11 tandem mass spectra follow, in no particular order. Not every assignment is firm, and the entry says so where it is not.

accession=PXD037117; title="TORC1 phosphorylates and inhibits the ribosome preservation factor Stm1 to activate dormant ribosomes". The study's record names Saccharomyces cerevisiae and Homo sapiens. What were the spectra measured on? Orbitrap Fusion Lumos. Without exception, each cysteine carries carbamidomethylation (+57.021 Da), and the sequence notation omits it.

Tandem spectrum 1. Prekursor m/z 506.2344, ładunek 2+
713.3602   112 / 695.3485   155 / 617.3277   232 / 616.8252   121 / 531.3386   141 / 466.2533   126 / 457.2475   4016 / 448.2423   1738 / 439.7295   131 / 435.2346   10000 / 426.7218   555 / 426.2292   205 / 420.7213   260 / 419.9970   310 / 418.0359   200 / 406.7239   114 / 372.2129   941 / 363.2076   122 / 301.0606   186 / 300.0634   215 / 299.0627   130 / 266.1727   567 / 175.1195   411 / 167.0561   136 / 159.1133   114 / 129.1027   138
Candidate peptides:
1. TS[Phospho]PDSLRR | probable
2. T[Phospho]SPDSLRR | unlikely
Same sequence; the site is what is uncertain.
Theoretical neutral mass: 1010.4546 Da
Bonds covered: 3 of 7
Assignments (top candidate): [(175.1195, "y1"), (266.1727, "y4^2"), (363.2076, "y6-H2O^2"), (372.2129, "y6^2"), (406.7239, "y7-H3PO4^2"), (457.2475, "precursor-H3PO4^2"), (531.3386, "y4")]

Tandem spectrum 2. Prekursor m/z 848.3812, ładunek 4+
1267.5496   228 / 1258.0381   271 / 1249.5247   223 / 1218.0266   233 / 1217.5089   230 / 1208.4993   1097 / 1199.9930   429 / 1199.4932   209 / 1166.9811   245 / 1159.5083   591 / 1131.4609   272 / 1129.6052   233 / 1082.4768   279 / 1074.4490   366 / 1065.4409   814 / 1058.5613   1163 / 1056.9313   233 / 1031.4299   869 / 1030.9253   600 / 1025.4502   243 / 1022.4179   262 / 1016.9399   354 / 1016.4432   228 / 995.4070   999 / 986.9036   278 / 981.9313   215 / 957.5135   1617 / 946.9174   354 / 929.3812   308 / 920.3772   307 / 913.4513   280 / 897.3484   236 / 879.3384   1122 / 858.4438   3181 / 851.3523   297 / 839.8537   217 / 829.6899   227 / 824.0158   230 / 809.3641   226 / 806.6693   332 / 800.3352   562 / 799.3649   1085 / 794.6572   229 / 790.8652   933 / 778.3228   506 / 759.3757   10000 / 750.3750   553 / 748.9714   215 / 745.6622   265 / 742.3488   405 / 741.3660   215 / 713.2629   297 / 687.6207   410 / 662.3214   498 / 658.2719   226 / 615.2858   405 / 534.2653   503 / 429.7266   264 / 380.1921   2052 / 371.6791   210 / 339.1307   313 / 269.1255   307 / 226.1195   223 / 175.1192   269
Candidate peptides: not identified

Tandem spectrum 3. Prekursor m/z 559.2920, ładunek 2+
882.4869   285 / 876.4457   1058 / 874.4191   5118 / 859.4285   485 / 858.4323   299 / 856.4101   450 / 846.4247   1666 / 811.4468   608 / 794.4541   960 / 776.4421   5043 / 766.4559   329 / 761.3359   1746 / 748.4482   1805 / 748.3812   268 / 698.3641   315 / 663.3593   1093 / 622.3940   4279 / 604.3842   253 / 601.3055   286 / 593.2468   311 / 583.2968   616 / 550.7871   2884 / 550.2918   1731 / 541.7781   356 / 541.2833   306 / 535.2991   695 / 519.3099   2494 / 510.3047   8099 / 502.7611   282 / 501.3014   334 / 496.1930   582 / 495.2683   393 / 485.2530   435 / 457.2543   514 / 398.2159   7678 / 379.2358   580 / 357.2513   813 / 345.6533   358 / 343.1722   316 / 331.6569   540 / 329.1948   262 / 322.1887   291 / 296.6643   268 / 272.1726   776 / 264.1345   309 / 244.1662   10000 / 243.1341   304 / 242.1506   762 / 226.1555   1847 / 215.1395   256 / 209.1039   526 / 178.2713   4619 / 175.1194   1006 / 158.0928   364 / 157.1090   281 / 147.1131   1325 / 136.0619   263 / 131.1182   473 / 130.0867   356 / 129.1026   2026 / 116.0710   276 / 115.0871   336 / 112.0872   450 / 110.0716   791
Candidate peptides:
1. RTAS[Phospho]PPALPK | confident
Theoretical neutral mass: 1116.5693 Da
Bonds covered: 7 of 9
Assignments: [(112.0872, "imm. R-NH3"), (129.1026, "y1-H2O"), (130.0867, "y1-NH3"), (147.1131, "y1"), (226.1555, "y2-H2O"), (244.1662, "y2"), (296.6643, "b6-H3PO4^2"), (329.1948, "b3"), (345.6533, "b6^2"), (357.2513, "y3"), (379.2358, "internal-PPAL"), (398.2159, "b4-H3PO4"), (495.2683, "b5-H3PO4"), (496.1930, "b4"), (510.3047, "precursor-H3PO4^2"), (550.2918, "precursor-H2O^2"), (593.2468, "b5"), (622.3940, "y6"), (663.3593, "b7-H3PO4"), (761.3359, "b7"), (776.4421, "b8-H3PO4"), (846.4247, "a8"), (856.4101, "b8-H2O"), (874.4191, "b8")]

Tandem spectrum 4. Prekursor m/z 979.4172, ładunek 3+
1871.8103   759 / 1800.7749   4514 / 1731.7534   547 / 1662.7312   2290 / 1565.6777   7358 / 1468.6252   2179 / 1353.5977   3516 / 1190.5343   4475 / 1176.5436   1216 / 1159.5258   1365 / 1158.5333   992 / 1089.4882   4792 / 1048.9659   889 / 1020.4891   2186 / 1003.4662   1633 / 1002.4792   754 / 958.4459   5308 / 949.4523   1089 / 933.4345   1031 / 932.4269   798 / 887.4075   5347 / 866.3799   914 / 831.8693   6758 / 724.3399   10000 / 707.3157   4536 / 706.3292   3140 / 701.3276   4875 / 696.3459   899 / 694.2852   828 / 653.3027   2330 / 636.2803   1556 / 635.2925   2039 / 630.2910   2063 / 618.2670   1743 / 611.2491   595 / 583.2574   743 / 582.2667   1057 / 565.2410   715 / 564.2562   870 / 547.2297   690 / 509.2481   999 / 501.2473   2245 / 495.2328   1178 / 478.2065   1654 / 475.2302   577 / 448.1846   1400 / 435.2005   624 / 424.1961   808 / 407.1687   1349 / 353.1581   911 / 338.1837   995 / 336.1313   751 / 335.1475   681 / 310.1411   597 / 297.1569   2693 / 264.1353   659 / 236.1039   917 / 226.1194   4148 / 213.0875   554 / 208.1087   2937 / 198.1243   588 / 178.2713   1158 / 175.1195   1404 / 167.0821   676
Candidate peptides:
1. QSHAASAAPQASS[Phospho]PPDYTMAWAEYYR | probable
2. QSHAASAAPQAS[Phospho]SPPDYTMAWAEYYR | unlikely
Same sequence; the site is what is uncertain.
Theoretical neutral mass: 2935.2273 Da
Bonds covered: 21 of 25
Assignments (top candidate): [(175.1195, "y1"), (198.1243, "internal-PQ-CO"), (213.0875, "internal-PD"), (226.1194, "internal-PQ"), (297.1569, "internal-APQ"), (310.1411, "internal-PPD"), (335.1475, "b3-H2O"), (336.1313, "b3-NH3"), (338.1837, "y2"), (353.1581, "b3"), (407.1687, "b4-NH3"), (424.1961, "b4"), (435.2005, "y6-H2O^2"), (475.2302, "b10^2"), (478.2065, "b5-NH3"), (495.2328, "b5"), (501.2473, "y3"), (564.2562, "b6-H2O"), (565.2410, "b6-NH3"), (582.2667, "b6"), (630.2910, "y4"), (635.2925, "b7-H2O"), (636.2803, "b7-NH3"), (653.3027, "b7"), (696.3459, "a8"), (701.3276, "y5"), (706.3292, "b8-H2O"), (707.3157, "b8-NH3"), (724.3399, "b8"), (831.8693, "y13^2"), (866.3799, "y14-H3PO4^2"), (887.4075, "y6"), (932.4269, "b10-NH3"), (949.4523, "b10"), (958.4459, "y7"), (1002.4792, "b11-H2O"), (1003.4662, "b11-NH3"), (1020.4891, "b11"), (1089.4882, "y8"), (1176.5436, "b13-H3PO4"), (1190.5343, "y9"), (1353.5977, "y10"), (1468.6252, "b15"), (1565.6777, "y12"), (1662.7312, "y13"), (1731.7534, "y14-H3PO4")]

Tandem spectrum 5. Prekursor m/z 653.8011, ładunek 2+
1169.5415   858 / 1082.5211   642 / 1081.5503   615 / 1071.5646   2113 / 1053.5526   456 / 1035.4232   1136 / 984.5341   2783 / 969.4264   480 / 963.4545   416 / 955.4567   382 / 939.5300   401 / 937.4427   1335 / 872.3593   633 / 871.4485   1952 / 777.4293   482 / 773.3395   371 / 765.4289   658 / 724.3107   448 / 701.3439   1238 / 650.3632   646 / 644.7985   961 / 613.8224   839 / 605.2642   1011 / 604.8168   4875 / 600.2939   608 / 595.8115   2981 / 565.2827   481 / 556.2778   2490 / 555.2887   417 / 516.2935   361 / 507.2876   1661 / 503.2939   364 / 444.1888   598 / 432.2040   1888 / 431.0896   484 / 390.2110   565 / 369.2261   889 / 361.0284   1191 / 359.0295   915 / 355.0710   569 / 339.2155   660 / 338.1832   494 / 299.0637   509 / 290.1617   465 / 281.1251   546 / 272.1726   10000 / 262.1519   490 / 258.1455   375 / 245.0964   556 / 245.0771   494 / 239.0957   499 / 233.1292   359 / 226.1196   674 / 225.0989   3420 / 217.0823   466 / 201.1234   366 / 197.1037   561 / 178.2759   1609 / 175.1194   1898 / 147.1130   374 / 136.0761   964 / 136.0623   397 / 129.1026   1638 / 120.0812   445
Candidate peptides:
1. HSLGLTVS[Phospho]PCR | confident
Theoretical neutral mass: 1305.5901 Da
Bonds covered: 5 of 10
Assignments: [(175.1194, "y1"), (197.1037, "a2"), (225.0989, "b2"), (258.1455, "internal-SLG"), (338.1832, "b3"), (432.2040, "y3"), (600.2939, "y5-H3PO4"), (604.8168, "precursor-H3PO4^2"), (644.7985, "precursor-H2O^2"), (701.3439, "y6-H3PO4"), (777.4293, "b8-H3PO4"), (871.4485, "y8-H3PO4"), (969.4264, "y8"), (984.5341, "y9-H3PO4"), (1071.5646, "y10-H3PO4"), (1169.5415, "y10")]

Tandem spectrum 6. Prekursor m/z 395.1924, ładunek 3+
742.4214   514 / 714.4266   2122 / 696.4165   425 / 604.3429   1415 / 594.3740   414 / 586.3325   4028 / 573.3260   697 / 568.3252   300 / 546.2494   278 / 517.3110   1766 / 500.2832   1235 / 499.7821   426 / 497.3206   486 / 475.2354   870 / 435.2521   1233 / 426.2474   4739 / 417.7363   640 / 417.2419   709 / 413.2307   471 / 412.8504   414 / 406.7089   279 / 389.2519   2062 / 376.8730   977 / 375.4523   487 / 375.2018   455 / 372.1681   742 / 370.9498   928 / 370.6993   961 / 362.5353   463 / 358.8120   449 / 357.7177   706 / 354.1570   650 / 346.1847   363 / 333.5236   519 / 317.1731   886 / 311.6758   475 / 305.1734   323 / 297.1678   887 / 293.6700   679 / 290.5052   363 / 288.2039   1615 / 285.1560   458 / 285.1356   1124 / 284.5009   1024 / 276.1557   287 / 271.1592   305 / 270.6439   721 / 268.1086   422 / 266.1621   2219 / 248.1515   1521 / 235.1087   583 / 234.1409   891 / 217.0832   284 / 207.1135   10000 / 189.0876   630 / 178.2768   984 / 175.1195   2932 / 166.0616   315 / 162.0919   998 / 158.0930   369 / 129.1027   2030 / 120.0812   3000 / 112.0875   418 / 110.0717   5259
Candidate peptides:
1. SFHKS[Phospho]QTLR | confident
Theoretical neutral mass: 1182.5547 Da
Bonds covered: 6 of 8
Assignments: [(110.0717, "imm. H"), (112.0875, "imm. R-NH3"), (120.0812, "imm. F"), (158.0930, "y1-NH3"), (175.1195, "y1"), (207.1135, "a2"), (235.1087, "b2"), (266.1621, "internal-HK"), (285.1356, "internal-FH"), (288.2039, "y2"), (293.6700, "y5-H3PO4^2"), (354.1570, "b3-H2O"), (357.7177, "y6-H3PO4^2"), (362.5353, "precursor-H3PO4^3"), (372.1681, "b3"), (389.2519, "y3"), (406.7089, "y6^2"), (413.2307, "internal-FHK"), (426.2474, "y7-H3PO4^2"), (475.2354, "y7^2"), (499.7821, "y8-H3PO4^2"), (500.2832, "y4-NH3"), (517.3110, "y4"), (586.3325, "y5-H3PO4"), (714.4266, "y6-H3PO4")]

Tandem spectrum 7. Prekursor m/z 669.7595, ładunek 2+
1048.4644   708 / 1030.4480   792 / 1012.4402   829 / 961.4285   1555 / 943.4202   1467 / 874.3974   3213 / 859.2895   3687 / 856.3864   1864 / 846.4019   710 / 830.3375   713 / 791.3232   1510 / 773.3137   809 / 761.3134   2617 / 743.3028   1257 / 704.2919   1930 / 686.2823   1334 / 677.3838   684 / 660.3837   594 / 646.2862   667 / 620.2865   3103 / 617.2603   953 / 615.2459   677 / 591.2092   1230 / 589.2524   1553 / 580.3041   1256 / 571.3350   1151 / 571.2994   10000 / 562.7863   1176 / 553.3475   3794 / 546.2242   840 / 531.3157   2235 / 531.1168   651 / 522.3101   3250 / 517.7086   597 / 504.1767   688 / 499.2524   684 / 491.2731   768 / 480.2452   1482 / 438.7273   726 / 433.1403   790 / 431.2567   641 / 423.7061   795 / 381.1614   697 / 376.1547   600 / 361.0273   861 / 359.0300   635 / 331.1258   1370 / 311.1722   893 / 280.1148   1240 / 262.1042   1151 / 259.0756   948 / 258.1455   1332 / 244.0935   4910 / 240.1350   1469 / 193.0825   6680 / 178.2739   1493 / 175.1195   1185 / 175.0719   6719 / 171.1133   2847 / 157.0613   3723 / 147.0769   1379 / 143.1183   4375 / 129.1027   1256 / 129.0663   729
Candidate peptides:
1. GLSAST[Phospho]M[Oxidation]DLSSSS | possible
2. GLSAS[Phospho]TM[Oxidation]DLSSSS | possible
3. GLS[Phospho]ASTM[Oxidation]DLSSSS | unlikely
Same sequence; the site is what is uncertain.
Assignments (top candidate): [(143.1183, "a2"), (171.1133, "b2"), (175.0719, "y2-H2O"), (193.0825, "y2"), (240.1350, "b3-H2O"), (258.1455, "b3"), (262.1042, "y3-H2O"), (280.1148, "y3"), (311.1722, "b4-H2O"), (376.1547, "internal-M[Oxidation]DL"), (499.2524, "b6-H3PO4"), (531.1168, "internal-ST[Phospho]M[Oxidation]D"), (646.2862, "b7-H3PO4"), (761.3134, "b8-H3PO4"), (859.2895, "b8"), (874.3974, "b9-H3PO4"), (961.4285, "b10-H3PO4"), (1048.4644, "b11-H3PO4")]

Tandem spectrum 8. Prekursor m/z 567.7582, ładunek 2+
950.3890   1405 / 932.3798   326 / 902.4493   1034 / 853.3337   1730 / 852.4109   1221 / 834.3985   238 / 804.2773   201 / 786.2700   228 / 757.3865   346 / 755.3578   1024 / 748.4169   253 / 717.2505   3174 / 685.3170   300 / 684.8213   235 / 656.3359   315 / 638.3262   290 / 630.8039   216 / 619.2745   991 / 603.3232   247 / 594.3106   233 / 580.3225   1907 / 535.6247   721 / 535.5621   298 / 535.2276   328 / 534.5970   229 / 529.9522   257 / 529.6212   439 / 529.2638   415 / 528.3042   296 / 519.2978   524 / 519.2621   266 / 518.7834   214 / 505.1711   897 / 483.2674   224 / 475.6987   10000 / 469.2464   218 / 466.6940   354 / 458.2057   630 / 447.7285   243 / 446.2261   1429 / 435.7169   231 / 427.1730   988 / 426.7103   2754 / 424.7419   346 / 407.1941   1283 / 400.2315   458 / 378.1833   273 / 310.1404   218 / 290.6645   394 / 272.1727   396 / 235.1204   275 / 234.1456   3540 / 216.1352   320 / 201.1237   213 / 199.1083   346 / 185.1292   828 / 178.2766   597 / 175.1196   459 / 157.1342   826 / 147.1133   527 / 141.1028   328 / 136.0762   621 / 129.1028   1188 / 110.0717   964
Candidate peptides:
1. IAPPET[Phospho]PDSK | confident
Theoretical neutral mass: 1133.5006 Da
Bonds covered: 5 of 9
Assignments: [(129.1028, "y1-H2O"), (147.1133, "y1"), (157.1342, "a2"), (185.1292, "b2"), (216.1352, "y2-H2O"), (234.1456, "y2"), (378.1833, "y7-H3PO4^2"), (426.7103, "y8-H3PO4^2"), (427.1730, "y7^2"), (446.2261, "y4"), (466.6940, "y8-H2O^2"), (475.6987, "y8^2"), (505.1711, "internal-PPET[Phospho]"), (529.2638, "y5-H3PO4"), (717.2505, "internal-PPET[Phospho]PD"), (755.3578, "y7-H3PO4"), (852.4109, "y8-H3PO4"), (853.3337, "y7"), (932.3798, "y8-H2O"), (950.3890, "y8")]

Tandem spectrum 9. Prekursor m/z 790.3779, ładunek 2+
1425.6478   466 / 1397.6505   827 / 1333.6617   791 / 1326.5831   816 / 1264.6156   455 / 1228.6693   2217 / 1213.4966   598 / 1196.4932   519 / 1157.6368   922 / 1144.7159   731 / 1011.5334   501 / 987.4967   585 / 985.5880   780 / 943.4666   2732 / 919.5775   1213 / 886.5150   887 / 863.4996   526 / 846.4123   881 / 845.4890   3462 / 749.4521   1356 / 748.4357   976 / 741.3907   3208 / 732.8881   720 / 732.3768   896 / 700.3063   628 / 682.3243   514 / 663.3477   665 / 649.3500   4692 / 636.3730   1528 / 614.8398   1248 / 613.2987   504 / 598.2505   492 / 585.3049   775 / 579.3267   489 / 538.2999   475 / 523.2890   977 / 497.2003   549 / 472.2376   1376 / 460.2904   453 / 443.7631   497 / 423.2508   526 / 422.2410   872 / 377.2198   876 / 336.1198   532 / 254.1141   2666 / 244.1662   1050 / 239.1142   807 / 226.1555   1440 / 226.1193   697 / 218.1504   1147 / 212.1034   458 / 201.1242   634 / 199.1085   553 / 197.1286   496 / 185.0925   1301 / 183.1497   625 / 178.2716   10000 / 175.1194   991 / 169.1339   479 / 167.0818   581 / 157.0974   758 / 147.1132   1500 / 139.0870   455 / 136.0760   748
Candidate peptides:
1. SPS[Phospho]AGDVHILTGFAK | probable
Theoretical neutral mass: 1578.7443 Da
Bonds covered: 11 of 14
Assignments: [(147.1132, "y1"), (157.0974, "a2"), (167.0818, "b2-H2O"), (185.0925, "b2"), (201.1242, "y2-NH3"), (218.1504, "y2"), (254.1141, "b3-H3PO4"), (422.2410, "y4"), (423.2508, "y4 M+1"), (443.7631, "y8^2"), (497.2003, "b6-H3PO4"), (523.2890, "y5"), (579.3267, "y11^2"), (614.8398, "y12^2"), (636.3730, "y6"), (649.3500, "y13-H3PO4^2"), (741.3907, "precursor-H3PO4^2"), (749.4521, "y7"), (846.4123, "b9-H3PO4"), (886.5150, "y8"), (985.5880, "y9"), (1157.6368, "y11"), (1228.6693, "y12")]

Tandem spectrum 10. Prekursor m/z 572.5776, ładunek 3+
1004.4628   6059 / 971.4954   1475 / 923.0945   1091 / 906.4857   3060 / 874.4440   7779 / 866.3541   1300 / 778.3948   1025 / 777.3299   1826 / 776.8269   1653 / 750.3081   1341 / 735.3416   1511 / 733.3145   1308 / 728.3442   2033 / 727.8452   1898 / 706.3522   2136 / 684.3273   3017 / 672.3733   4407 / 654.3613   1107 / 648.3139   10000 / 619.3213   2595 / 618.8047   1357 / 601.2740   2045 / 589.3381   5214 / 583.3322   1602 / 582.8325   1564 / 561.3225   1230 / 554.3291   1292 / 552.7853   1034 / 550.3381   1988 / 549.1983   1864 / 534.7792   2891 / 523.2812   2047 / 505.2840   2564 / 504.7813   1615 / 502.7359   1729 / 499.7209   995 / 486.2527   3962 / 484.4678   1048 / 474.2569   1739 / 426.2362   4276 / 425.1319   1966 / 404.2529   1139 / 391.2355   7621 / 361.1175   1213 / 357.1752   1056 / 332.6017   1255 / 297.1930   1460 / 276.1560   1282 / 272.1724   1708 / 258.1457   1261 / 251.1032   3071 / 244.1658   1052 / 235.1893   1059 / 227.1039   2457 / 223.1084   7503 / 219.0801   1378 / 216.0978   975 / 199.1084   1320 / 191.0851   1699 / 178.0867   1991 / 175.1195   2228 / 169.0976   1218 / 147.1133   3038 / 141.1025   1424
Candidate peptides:
1. YSMDNTPHT[Phospho]PTPFK | probable
2. YSMDNTPHTPT[Phospho]PFK | unlikely
Same sequence; the site is what is uncertain.
Theoretical neutral mass: 1714.7062 Da
Bonds covered: 6 of 13
Assignments (top candidate): [(147.1133, "y1"), (223.1084, "a2"), (251.1032, "b2"), (361.1175, "internal-MDN"), (391.2355, "y3"), (502.7359, "y8^2"), (589.3381, "y5"), (601.2740, "y10-H2O^2"), (618.8047, "y11-H3PO4^2"), (672.3733, "y6-H3PO4"), (684.3273, "y12-H3PO4^2"), (727.8452, "y13-H3PO4^2"), (728.3442, "y13-H3PO4^2 M+1"), (733.3145, "y12^2"), (776.8269, "y13^2"), (777.3299, "y13^2 M+1"), (906.4857, "y8-H3PO4"), (1004.4628, "y8")]

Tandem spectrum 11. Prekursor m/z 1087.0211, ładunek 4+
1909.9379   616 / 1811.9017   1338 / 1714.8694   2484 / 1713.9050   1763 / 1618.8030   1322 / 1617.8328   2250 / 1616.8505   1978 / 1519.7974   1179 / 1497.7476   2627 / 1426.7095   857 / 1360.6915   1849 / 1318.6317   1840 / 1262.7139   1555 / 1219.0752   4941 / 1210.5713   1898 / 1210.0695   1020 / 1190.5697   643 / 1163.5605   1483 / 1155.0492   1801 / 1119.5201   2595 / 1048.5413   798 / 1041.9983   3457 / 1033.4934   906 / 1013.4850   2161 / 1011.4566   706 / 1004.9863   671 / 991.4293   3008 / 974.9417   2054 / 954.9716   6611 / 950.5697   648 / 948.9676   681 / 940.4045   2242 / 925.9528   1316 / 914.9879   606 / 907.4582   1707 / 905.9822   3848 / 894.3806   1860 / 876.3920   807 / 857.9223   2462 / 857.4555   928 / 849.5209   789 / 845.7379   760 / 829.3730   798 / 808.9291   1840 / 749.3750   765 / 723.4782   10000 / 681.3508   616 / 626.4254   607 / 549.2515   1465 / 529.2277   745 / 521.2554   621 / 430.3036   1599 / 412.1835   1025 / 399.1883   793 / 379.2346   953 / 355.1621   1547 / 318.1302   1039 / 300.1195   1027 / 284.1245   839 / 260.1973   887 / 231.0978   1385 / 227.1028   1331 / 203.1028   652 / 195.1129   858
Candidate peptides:
1. TESVSDKEDKPPLAPSGGTEGPEQPPPPCPSQTGS[Phospho]PPVGLIK | probable
2. TESVSDKEDKPPLAPSGGTEGPEQPPPPCPSQT[Phospho]GSPPVGLIK | unlikely
Same sequence; the site is what is uncertain.
Theoretical neutral mass: 4344.0509 Da
Bonds covered: 19 of 41
Assignments (top candidate): [(195.1129, "internal-PP"), (203.1028, "a2"), (227.1028, "internal-PE"), (231.0978, "b2"), (260.1973, "y2"), (284.1245, "internal-EGP"), (300.1195, "b3-H2O"), (318.1302, "b3"), (355.1621, "internal-PEQ"), (379.2346, "internal-PPLA"), (399.1883, "b4-H2O"), (412.1835, "internal-GPEQ"), (430.3036, "y4"), (529.2277, "internal-PSGGTE"), (549.2515, "internal-PPPPC"), (626.4254, "y6"), (723.4782, "y7"), (749.3750, "b14^2"), (808.9291, "y16-H3PO4^2"), (849.5209, "y9-H3PO4"), (857.4555, "y17-H3PO4^2"), (857.9223, "y16^2"), (876.3920, "b8"), (905.9822, "y18-H3PO4^2"), (948.9676, "b19^2"), (950.5697, "y10-H3PO4"), (954.9716, "y18^2"), (991.4293, "b9"), (1013.4850, "b20^2"), (1033.4934, "b21-NH3^2"), (1041.9983, "b21^2"), (1048.5413, "y10"), (1119.5201, "b10"), (1155.0492, "b23^2"), (1210.0695, "b24-H2O^2"), (1210.5713, "b24-NH3^2"), (1219.0752, "b24^2"), (1262.7139, "y13-H3PO4"), (1360.6915, "y13"), (1426.7095, "b13"), (1497.7476, "b14"), (1519.7974, "y15-H3PO4"), (1616.8505, "y16-H3PO4"), (1617.8328, "y16-H3PO4 M+1"), (1713.9050, "y17-H3PO4")]